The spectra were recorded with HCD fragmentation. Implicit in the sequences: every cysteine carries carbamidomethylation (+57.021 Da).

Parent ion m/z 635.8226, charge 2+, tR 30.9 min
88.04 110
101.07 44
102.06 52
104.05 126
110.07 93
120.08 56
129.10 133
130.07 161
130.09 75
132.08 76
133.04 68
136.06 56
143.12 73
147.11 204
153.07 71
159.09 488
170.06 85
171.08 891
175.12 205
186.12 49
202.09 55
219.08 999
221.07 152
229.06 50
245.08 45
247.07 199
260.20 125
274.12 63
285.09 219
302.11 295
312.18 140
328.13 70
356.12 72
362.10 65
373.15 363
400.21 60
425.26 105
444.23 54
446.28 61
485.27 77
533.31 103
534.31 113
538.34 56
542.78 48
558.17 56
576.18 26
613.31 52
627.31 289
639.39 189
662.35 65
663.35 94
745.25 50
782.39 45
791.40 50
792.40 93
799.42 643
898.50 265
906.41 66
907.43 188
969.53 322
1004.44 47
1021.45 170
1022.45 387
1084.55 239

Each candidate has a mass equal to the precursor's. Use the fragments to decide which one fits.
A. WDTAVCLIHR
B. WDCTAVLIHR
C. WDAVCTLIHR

Answer: C, WDAVCTLIHR.

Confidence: confident
Assigned peaks: 88.04 (immonium D); 110.07 (immonium H); 133.04 (immonium C(cam)); 159.09 (immonium W); 175.12 (y1); 274.12 (a2); 302.11 (b2); 312.18 (y2); 373.15 (b3); 400.21 (y6++); 425.26 (y3); 485.27 (y8++); 538.34 (y4); 542.78 (y9++); 627.31 (precursor-NH3++); 639.39 (y5); 782.39 (y6-NH3); 799.42 (y6); 898.50 (y7); 969.53 (y8); 1084.55 (y9)
Likely interfering peptide: DMDDEESWIK (2+, m/z 634.26): 147.11 (y1); 247.07 (b2); 260.20 (y2); 362.10 (b3); 446.28 (y3); 533.31 (y4); 662.35 (y5); 791.40 (y6); 906.41 (y7); 1021.45 (y8)